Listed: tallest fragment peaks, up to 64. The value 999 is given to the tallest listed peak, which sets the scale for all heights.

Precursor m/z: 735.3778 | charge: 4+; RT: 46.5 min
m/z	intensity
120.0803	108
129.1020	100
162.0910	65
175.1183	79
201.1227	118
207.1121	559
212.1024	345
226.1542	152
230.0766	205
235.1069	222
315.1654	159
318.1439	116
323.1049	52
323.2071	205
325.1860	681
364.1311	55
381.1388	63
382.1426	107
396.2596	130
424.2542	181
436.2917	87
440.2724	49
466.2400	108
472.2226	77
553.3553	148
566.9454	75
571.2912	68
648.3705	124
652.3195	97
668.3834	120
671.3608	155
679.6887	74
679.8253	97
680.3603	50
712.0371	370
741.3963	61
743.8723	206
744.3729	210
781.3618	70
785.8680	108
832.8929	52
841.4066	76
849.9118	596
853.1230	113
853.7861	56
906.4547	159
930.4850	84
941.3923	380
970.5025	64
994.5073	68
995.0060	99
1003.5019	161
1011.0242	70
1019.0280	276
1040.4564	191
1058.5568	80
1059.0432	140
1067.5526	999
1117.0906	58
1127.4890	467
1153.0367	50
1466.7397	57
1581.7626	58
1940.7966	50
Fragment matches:
mz,ion
440.2724,y3 +HRK
553.3553,y4 +I
668.3834,y5 +D
930.4850,y7 +FD
743.8723,y12++
849.9118,y14++ +PD
566.9454,y14+++
906.4547,y15++ +I
970.5025,y16++ +K
1019.0280,y17++ +P
679.6887,y17+++
1067.5526,y18++ +P
712.0371,y18+++
1117.0906,y19++ +V
853.1230,y22+++ +PNL
235.1069,b2 +SF
382.1426,b3 +M[Oxidation]
129.1020,y1-H2O
841.4066,y14-NH3++
1058.5568,y18-H2O++
1059.0432,y18-NH3++
318.1439,b3-CH4SO
364.1311,b3-H2O
741.3963,b7-CH4SO
207.1121,a2
212.1024,internal-PN
226.1542,internal-PK
323.2071,internal-PPK
325.1860,internal-PNL
424.2542,internal-PNLV
436.2917,internal-PPKI
472.2226,internal-M[Oxidation]PNL
648.3705,internal-PPKIPD
120.0803,immonium F
744.3729,y12++ isotope
Best candidate: SFM[Oxidation]PNLVPPKIPDGERVDFDDIHRK
Est. probability: 99%
Matched intensity: 68% | Protein match: Troponin T, cardiac muscle (TNNT2, P45379) | Protein positions: 79-103 | Taxon: Homo sapiens

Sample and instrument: The biological source of the sample is Homo sapiens. Experimental condition: clinical group: histologically normal; time: fetal; material: heart; extract: basic reversed-phase peptide fractionation; method: basic reversed-phase fractionation, LTQ Orbitrap Elite; fraction: 25. The proteins underwent trypsin digestion. The experiment used HCD for fragmentation.